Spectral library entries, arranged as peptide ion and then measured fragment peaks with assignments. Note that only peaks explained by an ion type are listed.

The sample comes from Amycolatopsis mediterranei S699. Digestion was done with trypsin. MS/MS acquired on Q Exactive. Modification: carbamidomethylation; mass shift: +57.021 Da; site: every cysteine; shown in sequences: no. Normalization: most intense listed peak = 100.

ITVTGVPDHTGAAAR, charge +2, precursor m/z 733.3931
(173.128) 7 [int TV-28],
(175.119) 8 [y1],
(187.144) 12 [a2],
(197.128) 17 [b2-18],
(201.123) 10 [int TV],
(215.139) 18 [b2],
(240.134) 6 [int VTG-18],
(258.144) 14 [int VTG],
(296.196) 17 [b3-18],
(357.212) 5 [int VTGV],
(359.192) 7 [int TVTG],
(448.221) 20 [y9(2+)],
(454.266) 16 [b5-18],
(472.274) 9 [b5],
(546.299) 5 [y6],
(553.331) 7 [b6-18],
(683.358) 30 [y7],
(878.415) 6 [y9-17],
(895.437) 100 [y9],
(1051.525) 11 [y11],
(1152.576) 9 [y12]
Est. probability: 99%

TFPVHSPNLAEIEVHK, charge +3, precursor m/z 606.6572
(129.102) 12 [y1-18],
(147.113) 6 [y1],
(221.128) 100 [a2],
(225.098) 11 [int HS],
(249.124) 14 [b2],
(266.161) 7 [y2-18],
(284.170) 14 [y2],
(334.187) 8 [int PVH],
(383.241) 6 [y3],
(421.216) 7 [int PVHS],
(512.283) 6 [y4],
(625.363) 8 [y5],
(632.310) 7 [int PVHSPN],
(678.351) 3 [y12-18(2+)],
(687.359) 9 [y12(2+)],
(754.407) 13 [y6],
(776.417) 3 [y14-18(2+)],
(776.905) 3 [y14-17(2+)],
(785.413) 11 [y14(2+)],
(785.921) 12 [y14(2+)+i],
(825.445) 9 [y7],
(1149.622) 15 [y10],
(1236.639) 9 [y11]
Est. probability: 99%